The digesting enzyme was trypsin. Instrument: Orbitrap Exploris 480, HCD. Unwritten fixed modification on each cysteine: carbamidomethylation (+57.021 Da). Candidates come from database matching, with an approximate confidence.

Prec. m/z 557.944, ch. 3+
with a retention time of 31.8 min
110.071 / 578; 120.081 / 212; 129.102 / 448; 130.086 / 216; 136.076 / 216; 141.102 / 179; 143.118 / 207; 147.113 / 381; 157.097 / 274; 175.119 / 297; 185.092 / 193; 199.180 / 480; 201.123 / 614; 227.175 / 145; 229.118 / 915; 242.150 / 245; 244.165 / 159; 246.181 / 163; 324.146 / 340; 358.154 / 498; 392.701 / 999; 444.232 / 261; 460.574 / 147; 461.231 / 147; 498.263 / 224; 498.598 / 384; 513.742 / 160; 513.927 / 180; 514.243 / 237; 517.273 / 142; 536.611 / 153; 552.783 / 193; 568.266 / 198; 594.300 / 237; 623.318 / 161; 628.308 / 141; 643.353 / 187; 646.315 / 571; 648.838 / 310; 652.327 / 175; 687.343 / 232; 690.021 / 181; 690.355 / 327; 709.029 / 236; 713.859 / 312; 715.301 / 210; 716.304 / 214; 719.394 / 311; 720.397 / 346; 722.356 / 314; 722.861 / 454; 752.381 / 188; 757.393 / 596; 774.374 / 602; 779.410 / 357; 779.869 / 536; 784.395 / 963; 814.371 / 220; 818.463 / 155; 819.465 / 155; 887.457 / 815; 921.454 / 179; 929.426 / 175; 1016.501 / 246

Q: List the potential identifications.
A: LDM[Oxidation]YVLHPPSAGAER (confidence 0.99)

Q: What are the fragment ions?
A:
y8++ 392.701
y8+ 784.395
b2+ 229.118
a2+ 201.123
H immonium 110.071
y14++ 779.869
y13++ 13C 722.861
y13-CH4SO++ 690.355
y13++ 722.356
y12++ 648.838
y1+ 175.119
y7+ 687.343
Y immonium 136.076
y9+ 921.454
precursor-CH4SO+++ 536.611
y9++ 461.231
Probably mixed in: HWPFM[Oxidation]VVNDAGRPK [z=3] - y1+ 147.113, y2+ 244.165, b2+ 324.146, b4+ 568.266, y6+ 643.353, b5+ 715.301, y7+ 757.393, b6+ 814.371